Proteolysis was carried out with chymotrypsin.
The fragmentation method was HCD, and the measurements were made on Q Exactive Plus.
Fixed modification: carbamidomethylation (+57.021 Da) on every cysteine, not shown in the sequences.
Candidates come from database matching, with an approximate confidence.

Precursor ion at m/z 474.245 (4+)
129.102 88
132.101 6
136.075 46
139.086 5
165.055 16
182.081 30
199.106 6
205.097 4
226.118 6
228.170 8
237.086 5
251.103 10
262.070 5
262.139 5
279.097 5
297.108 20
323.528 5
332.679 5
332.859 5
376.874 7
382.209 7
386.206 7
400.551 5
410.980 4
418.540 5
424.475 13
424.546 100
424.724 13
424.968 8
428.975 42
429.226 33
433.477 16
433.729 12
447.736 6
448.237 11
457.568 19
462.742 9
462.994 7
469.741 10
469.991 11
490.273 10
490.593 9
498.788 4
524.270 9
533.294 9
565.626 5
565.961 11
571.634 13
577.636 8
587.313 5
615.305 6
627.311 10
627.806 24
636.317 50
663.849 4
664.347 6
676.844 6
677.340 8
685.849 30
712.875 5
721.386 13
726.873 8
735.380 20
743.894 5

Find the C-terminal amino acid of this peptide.
Y = tyrosine.

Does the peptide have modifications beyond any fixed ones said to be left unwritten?
No, none.

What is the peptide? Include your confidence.
* ERRGRVIECDVVKDY: high, 99%

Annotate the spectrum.
m/z 182.081: y1
m/z 297.108: y2
m/z 524.270: y4
m/z 498.788: b8(2+)
m/z 332.859: b8(3+)
m/z 386.206: b9(3+)
m/z 636.317: b10(2+)
m/z 424.546: b10(3+)
m/z 685.849: b11(2+)
m/z 457.568: b11(3+)
m/z 735.380: b12(2+)
m/z 490.593: b12(3+)
m/z 533.294: b13(3+)
m/z 571.634: b14(3+)
m/z 279.097: y2-H2O
m/z 490.273: b8-NH3(2+)
m/z 627.311: b10-H2O(2+)
m/z 627.806: b10-NH3(2+)
m/z 676.844: b11-H2O(2+)
m/z 677.340: b11-NH3(2+)
m/z 469.741: p-H2O(4+)
m/z 469.991: p-NH3(4+)
m/z 228.170: internal VK
m/z 136.075: Y immonium